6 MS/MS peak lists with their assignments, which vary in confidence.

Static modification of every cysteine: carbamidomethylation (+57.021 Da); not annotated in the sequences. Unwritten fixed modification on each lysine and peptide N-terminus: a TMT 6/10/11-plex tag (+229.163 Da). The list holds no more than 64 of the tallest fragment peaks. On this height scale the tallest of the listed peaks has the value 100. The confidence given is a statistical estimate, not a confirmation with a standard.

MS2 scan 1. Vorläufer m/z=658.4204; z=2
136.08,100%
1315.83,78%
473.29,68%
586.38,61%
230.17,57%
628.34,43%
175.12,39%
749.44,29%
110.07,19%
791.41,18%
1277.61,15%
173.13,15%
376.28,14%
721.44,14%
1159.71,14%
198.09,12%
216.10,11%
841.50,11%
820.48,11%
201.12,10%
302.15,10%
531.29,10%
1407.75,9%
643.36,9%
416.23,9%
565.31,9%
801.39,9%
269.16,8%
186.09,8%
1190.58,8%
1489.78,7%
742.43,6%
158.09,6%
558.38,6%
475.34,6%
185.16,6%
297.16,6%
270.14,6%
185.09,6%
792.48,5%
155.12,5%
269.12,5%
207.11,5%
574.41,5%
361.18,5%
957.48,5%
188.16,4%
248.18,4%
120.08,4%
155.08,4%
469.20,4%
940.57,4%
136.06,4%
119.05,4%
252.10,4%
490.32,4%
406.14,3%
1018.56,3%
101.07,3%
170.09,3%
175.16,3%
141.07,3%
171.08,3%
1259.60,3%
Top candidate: GEINVVVK [good, 90%]
Molecular formula: C54[13C]8H108N12[15N]2O16
Theoretical neutral mass: 1314.8277 Da
Mass error: -1.1 ppm
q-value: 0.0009
Observed mass: 1314.826 Da
Fragment matches: 376.28 (y1), 475.34 (y2), 574.41 (y3), 416.23 (b2), 643.36 (b4), 742.43 (b5), 841.50 (b6), 940.57 (b7), 1315.83 (p), 230.17 (cleaved tag)

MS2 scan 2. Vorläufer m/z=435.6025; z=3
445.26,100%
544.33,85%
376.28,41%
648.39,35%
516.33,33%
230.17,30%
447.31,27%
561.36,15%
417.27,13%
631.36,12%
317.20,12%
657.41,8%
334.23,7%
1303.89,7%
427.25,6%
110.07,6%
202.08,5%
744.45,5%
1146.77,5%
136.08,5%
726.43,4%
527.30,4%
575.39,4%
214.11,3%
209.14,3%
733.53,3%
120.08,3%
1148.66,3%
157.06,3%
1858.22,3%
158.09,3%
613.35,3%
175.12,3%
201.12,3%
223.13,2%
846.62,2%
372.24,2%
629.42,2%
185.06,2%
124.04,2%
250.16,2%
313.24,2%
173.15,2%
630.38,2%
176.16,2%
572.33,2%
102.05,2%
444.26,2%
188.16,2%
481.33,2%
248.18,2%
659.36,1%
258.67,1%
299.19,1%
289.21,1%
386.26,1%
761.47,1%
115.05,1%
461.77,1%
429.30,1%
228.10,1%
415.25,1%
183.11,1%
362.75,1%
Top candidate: SQVISNAK [firm, 99%]
Molecular formula: C51[13C]8H103N13[15N]2O17
Theoretical neutral mass: 1303.7865 Da
Mass error: -0.7 ppm
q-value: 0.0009
Observed mass: 1303.786 Da
Fragment matches: 376.28 (y1), 447.31 (y2), 561.36 (y3), 648.39 (y4), 761.47 (y5), 317.20 (b1), 445.26 (b2), 544.33 (b3), 657.41 (b4), 744.45 (b5), 429.30 (y2-H2O), 630.38 (y4-H2O), 631.36 (y4-NH3), 427.25 (b2-H2O), 527.30 (b3-NH3), 726.43 (b5-H2O), 289.21 (a1), 417.27 (a2), 516.33 (a3), 629.42 (a4), 183.11 (int. IS-H2O), 201.12 (int. IS), 202.08 (int. SN), 230.17 (cleaved tag)

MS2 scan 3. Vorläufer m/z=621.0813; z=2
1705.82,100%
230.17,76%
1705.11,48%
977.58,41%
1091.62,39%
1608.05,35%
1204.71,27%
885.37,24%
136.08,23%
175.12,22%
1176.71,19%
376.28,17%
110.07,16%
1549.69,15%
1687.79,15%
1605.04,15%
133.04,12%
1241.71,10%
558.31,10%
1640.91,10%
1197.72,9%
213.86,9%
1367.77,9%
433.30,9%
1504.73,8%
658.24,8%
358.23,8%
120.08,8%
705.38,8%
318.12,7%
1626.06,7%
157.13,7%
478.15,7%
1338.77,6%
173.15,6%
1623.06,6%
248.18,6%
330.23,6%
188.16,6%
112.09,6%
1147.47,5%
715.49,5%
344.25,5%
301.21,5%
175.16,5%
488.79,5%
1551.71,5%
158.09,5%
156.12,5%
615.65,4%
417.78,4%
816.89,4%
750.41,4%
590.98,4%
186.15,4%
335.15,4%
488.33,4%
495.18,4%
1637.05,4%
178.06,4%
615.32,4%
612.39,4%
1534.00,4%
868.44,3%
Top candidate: unknown
Observed mass: 1240.148 Da

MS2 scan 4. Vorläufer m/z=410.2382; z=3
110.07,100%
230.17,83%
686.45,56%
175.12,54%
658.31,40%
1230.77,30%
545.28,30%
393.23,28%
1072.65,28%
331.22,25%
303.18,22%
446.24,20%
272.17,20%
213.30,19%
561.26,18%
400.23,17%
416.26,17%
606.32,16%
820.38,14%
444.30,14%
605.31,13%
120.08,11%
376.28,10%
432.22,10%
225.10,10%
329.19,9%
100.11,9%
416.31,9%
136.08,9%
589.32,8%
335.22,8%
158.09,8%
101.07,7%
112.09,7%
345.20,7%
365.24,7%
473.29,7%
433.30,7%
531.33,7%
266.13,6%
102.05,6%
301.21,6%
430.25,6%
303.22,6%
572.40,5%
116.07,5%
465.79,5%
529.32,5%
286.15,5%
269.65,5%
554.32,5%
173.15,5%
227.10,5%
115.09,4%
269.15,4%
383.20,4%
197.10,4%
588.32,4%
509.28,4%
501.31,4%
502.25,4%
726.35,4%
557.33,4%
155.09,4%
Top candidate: not identified
Observed mass: 1227.693 Da

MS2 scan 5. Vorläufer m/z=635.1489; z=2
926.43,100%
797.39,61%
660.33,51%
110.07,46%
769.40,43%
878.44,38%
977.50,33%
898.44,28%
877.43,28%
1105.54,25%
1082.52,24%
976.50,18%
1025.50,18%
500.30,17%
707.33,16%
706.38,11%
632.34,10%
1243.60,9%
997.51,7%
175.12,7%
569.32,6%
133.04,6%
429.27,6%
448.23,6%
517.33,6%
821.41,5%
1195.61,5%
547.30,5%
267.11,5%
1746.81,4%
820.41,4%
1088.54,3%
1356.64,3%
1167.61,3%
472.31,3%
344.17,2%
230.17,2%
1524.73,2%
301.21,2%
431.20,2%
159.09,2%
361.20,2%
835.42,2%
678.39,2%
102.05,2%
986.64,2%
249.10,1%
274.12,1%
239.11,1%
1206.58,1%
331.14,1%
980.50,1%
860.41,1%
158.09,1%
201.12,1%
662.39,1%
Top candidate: unidentified
Observed mass: 1268.283 Da

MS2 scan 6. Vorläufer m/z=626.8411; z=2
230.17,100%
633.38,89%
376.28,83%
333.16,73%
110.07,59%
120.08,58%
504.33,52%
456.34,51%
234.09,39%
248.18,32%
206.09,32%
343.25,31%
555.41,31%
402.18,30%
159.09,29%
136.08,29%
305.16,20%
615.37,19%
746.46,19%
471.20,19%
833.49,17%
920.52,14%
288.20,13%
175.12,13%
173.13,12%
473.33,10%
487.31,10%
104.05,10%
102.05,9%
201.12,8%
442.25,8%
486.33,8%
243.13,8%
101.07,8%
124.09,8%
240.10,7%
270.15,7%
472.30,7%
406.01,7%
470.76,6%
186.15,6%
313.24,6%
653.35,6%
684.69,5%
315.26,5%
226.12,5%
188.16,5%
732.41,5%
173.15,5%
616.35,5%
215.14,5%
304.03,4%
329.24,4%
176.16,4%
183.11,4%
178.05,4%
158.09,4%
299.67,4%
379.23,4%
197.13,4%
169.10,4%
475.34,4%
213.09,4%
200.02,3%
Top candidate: no confident match
Observed mass: 1251.668 Da

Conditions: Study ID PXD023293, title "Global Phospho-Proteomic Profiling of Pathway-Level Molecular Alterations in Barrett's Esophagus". This one is from Homo sapiens. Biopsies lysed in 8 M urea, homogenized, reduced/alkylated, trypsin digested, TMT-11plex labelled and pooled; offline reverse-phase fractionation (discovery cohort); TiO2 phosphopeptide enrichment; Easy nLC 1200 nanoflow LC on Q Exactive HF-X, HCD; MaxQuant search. Protease for the digest: trypsin. The instrument used was Q Exactive HF-X. Fragment m/z values are singly charged equivalents where a charge could be assigned, and as recorded otherwise.